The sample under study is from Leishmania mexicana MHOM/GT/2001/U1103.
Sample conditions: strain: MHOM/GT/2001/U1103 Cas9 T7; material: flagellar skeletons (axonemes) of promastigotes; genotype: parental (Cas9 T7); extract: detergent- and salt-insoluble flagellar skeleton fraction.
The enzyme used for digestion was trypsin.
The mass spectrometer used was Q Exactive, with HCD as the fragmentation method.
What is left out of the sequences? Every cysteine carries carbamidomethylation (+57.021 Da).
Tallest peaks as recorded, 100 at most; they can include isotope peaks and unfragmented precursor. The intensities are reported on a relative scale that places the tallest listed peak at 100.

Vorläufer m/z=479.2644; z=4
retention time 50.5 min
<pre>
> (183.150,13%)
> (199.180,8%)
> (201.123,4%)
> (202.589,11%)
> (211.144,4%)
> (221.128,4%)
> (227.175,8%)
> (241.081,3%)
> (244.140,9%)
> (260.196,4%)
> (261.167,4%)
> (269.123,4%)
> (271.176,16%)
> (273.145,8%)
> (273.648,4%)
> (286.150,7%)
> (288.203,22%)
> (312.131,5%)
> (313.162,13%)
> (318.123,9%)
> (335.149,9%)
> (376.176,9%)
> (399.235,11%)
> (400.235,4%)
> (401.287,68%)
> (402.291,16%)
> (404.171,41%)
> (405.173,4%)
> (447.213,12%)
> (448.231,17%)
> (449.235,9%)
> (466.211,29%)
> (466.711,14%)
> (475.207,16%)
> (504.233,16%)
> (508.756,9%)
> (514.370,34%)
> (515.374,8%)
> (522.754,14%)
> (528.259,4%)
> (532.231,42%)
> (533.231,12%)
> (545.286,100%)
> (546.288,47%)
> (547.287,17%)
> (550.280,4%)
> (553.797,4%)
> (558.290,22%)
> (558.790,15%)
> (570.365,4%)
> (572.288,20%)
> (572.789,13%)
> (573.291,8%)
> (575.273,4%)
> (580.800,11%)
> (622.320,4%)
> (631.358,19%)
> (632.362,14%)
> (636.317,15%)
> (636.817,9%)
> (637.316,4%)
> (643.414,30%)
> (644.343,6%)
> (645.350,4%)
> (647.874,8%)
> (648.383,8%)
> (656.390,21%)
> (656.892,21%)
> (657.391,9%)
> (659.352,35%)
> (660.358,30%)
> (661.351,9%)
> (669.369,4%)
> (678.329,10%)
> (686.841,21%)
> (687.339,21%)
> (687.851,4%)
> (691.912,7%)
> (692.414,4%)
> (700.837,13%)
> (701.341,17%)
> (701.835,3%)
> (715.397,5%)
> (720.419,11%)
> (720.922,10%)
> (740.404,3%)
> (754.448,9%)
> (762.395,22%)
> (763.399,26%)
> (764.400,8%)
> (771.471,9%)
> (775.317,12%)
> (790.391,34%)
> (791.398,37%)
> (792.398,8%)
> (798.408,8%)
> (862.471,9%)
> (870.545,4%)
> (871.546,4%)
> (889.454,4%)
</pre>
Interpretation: RSCAGAGDRLVQEIILR
Estimated confidence: 99%
Mods: only the fixed ones | Formula: C79H140N28O25S | Intensity explained: 48% | Cleavages seen: 13 of 16 | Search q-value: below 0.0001 | Protein match: Flagellar attachment zone protein 1 conserved domain-containing protein (LMXM_26_1960, E9AYH6) | Taxon: Leishmania mexicana | Precursor neutral mass: 1913.028 Da | Stretches of unproven order: R1-S2, G7-D8, L16-R17
Identified fragments:
m/z 288.203: y2
m/z 401.287: y3
m/z 514.370: y4
m/z 643.414: y5
m/z 771.471: y6
m/z 870.545: y7
m/z 570.365: y9^2+
m/z 656.390: y11^2+
m/z 691.912: y12^2+
m/z 720.419: y13^2+
m/z 244.140: b2
m/z 404.171: b3
m/z 202.589: b3^2+
m/z 475.207: b4
m/z 532.231: b5
m/z 775.317: b8
m/z 466.211: b9^2+
m/z 522.754: b10^2+
m/z 572.288: b11^2+
m/z 636.317: b12^2+
m/z 700.837: b13^2+
m/z 271.176: y2-NH3
m/z 754.448: y6-NH3
m/z 647.874: y11-NH3^2+
m/z 376.176: a3
m/z 447.213: a4
m/z 504.233: a5
m/z 199.180: internal-II-CO
m/z 227.175: internal-II
m/z 402.291: y3 isotope
m/z 405.173: b3 isotope
m/z 466.711: b9^2+ isotope
m/z 515.374: y4 isotope
m/z 533.231: b5 isotope
m/z 572.789: b11^2+ isotope
m/z 573.291: b11^2+ 2nd isotope
m/z 636.817: b12^2+ isotope
m/z 637.316: b12^2+ 2nd isotope
m/z 656.892: y11^2+ isotope
m/z 657.391: y11^2+ 2nd isotope
m/z 692.414: y12^2+ isotope
m/z 701.341: b13^2+ isotope
m/z 720.922: y13^2+ isotope
m/z 871.546: y7 isotope